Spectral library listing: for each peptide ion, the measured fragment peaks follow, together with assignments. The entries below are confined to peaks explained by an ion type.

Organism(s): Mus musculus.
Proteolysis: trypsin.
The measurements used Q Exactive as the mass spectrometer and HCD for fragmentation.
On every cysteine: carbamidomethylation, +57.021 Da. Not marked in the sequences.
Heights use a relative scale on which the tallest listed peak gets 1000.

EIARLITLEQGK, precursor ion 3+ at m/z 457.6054
MZ=101.072 intensity=55 ann=imm(Q)
MZ=102.056 intensity=82 ann=a_1
MZ=112.088 intensity=14 ann=imm(R-17)
MZ=129.103 intensity=189 ann=y_1-18
MZ=130.087 intensity=88 ann=y_1-17
MZ=147.113 intensity=104 ann=y_1
MZ=186.088 intensity=32 ann=int. QG
MZ=186.124 intensity=60 ann=y_2-18
MZ=204.135 intensity=172 ann=y_2
MZ=215.140 intensity=396 ann=a_2
MZ=225.124 intensity=34 ann=b_2-18
MZ=226.635 intensity=164 ann=b_4-18^2
MZ=240.098 intensity=49 ann=int. EQ-18
MZ=243.134 intensity=52 ann=b_2
MZ=258.108 intensity=37 ann=int. EQ
MZ=287.664 intensity=33 ann=y_5^2
MZ=314.182 intensity=142 ann=y_3-18
MZ=315.132 intensity=17 ann=int. EQG
MZ=315.166 intensity=186 ann=y_3-17
MZ=326.172 intensity=42 ann=int. TLE-18
MZ=332.193 intensity=216 ann=y_3
MZ=338.188 intensity=33 ann=y_6^2
MZ=344.181 intensity=60 ann=int. TLE
MZ=371.193 intensity=13 ann=int. LEQ
MZ=390.243 intensity=145 ann=b_7-18^2
MZ=443.226 intensity=221 ann=y_4-18
MZ=452.263 intensity=1000 ann=b_4-18
MZ=461.236 intensity=371 ann=y_4
MZ=470.272 intensity=37 ann=b_4
MZ=529.325 intensity=48 ann=y_9^2
MZ=555.366 intensity=23 ann=a_5
MZ=555.835 intensity=37 ann=y_10-18^2
MZ=556.331 intensity=46 ann=y_10-17^2
MZ=564.841 intensity=289 ann=y_10^2
MZ=565.346 intensity=915 ann=b_5-18
MZ=574.321 intensity=316 ann=y_5
MZ=583.359 intensity=70 ann=b_5
MZ=621.383 intensity=52 ann=y_11^2
MZ=657.355 intensity=43 ann=y_6-18
MZ=675.368 intensity=684 ann=y_6
MZ=678.432 intensity=203 ann=b_6-18
MZ=696.442 intensity=39 ann=b_6
MZ=779.476 intensity=109 ann=b_7-18
MZ=788.451 intensity=33 ann=y_7
MZ=797.488 intensity=81 ann=b_7
Estimated confidence: secure, 99%

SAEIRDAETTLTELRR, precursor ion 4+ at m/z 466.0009
MZ=131.082 intensity=398 ann=a_2
MZ=159.077 intensity=135 ann=b_2
MZ=173.092 intensity=14 ann=int. AE-28
MZ=175.119 intensity=116 ann=y_1
MZ=187.145 intensity=16 ann=int. TL-28
MZ=197.129 intensity=20 ann=int. TL-18
MZ=201.087 intensity=15 ann=int. AE
MZ=215.139 intensity=27 ann=int. TL
MZ=222.656 intensity=83 ann=y_3^2
MZ=288.119 intensity=19 ann=b_3
MZ=337.701 intensity=36 ann=y_5^2
MZ=394.244 intensity=59 ann=y_6^2
MZ=399.235 intensity=12 ann=int. EIR
MZ=427.278 intensity=15 ann=y_3-17
MZ=444.306 intensity=17 ann=y_3
MZ=444.768 intensity=95 ann=y_7^2
MZ=487.600 intensity=62 ann=y_12^3
MZ=495.292 intensity=157 ann=y_8^2
MZ=514.263 intensity=19 ann=int. EIRD
MZ=525.295 intensity=476 ann=y_13^3
MZ=550.807 intensity=12 ann=y_9-18^2
MZ=551.309 intensity=12 ann=y_9-18^2 iso1
MZ=556.317 intensity=34 ann=y_4-17
MZ=559.812 intensity=41 ann=y_9^2
MZ=568.309 intensity=1000 ann=y_14^3
MZ=573.348 intensity=17 ann=y_4
MZ=585.301 intensity=36 ann=b_11-18^2
MZ=591.988 intensity=386 ann=y_15^3
MZ=595.329 intensity=57 ann=y_10^2
MZ=644.336 intensity=14 ann=y_11-17^2
MZ=652.845 intensity=55 ann=y_11^2
MZ=657.369 intensity=74 ann=y_5-17
MZ=672.336 intensity=15 ann=b_6
MZ=674.399 intensity=44 ann=y_5
MZ=722.386 intensity=36 ann=y_12-17^2
MZ=743.373 intensity=22 ann=b_7
MZ=770.451 intensity=22 ann=y_6-17
MZ=872.409 intensity=23 ann=b_8
Estimated confidence: secure, 99%

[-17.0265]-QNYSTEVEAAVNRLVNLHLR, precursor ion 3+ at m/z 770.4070
MZ=175.119 intensity=132 ann=y_1
MZ=213.158 intensity=33 ann=int. LV
MZ=228.135 intensity=36 ann=int. NL
MZ=361.151 intensity=259 ann=a_3
MZ=389.147 intensity=369 ann=b_3
MZ=448.181 intensity=49 ann=a_4
MZ=458.169 intensity=135 ann=b_4-18
MZ=459.156 intensity=49 ann=b_4-17
MZ=476.178 intensity=167 ann=b_4
MZ=559.217 intensity=143 ann=b_5-18
MZ=567.847 intensity=118 ann=y_9^2
MZ=617.380 intensity=137 ann=y_10^2
MZ=652.392 intensity=36 ann=y_5
MZ=652.901 intensity=191 ann=y_11^2
MZ=688.260 intensity=142 ann=b_6-18
MZ=688.422 intensity=432 ann=y_12^2
MZ=752.941 intensity=825 ann=y_13^2
MZ=802.475 intensity=1000 ann=y_14^2
MZ=857.995 intensity=58 ann=y_15-18^2
MZ=858.486 intensity=108 ann=y_15-17^2
MZ=866.996 intensity=867 ann=y_15^2
MZ=909.007 intensity=112 ann=y_16-17^2
MZ=917.522 intensity=949 ann=y_16^2
MZ=952.032 intensity=43 ann=y_17-18^2
MZ=952.532 intensity=151 ann=y_17-17^2
MZ=961.036 intensity=689 ann=y_17^2
Estimated confidence: secure, 99%

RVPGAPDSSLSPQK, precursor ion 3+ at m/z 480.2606
MZ=101.071 intensity=89 ann=imm(Q)
MZ=120.081 intensity=129 ann=b_2-17^2
MZ=129.103 intensity=1000 ann=y_1-18
MZ=130.087 intensity=411 ann=y_1-17
MZ=147.113 intensity=778 ann=y_1
MZ=226.119 intensity=282 ann=int. PGA
MZ=256.176 intensity=99 ann=b_2
MZ=258.144 intensity=76 ann=y_2-17
MZ=300.118 intensity=88 ann=int. PDS
MZ=341.147 intensity=74 ann=int. GAPD
MZ=372.225 intensity=512 ann=y_3
MZ=410.252 intensity=386 ann=b_4
MZ=425.214 intensity=76 ann=b_9-18^2
MZ=459.258 intensity=409 ann=y_4
MZ=471.238 intensity=334 ann=y_9-17^2
MZ=572.343 intensity=171 ann=y_5
MZ=693.372 intensity=211 ann=b_7
MZ=746.404 intensity=272 ann=y_7
MZ=849.432 intensity=138 ann=b_9-18
MZ=861.434 intensity=308 ann=y_8
MZ=867.425 intensity=83 ann=b_9
Estimated confidence: secure, 99%